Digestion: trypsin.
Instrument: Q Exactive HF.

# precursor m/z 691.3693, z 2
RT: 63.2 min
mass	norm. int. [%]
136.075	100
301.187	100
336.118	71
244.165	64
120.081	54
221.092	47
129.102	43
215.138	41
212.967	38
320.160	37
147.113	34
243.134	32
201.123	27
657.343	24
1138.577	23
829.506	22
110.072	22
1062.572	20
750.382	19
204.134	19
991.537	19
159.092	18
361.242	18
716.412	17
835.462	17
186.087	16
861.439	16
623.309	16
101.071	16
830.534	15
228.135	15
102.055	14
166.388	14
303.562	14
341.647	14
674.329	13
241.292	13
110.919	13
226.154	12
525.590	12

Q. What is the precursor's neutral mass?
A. The m/z less the proton mass (1.00728), all multiplied by 2, is 1380.724 Da.

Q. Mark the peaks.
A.
147.113: y1
244.165: y2
623.309: y5
835.462: y7
991.537: y9
1062.572: y10
221.092: b2
320.160: b3
1138.577: b11
129.102: y1-H2O
226.154: y2-H2O
228.135: int(GVA)
136.075: immonium Y

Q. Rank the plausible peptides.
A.
- YGVAGVLVYTDPK: high, 99%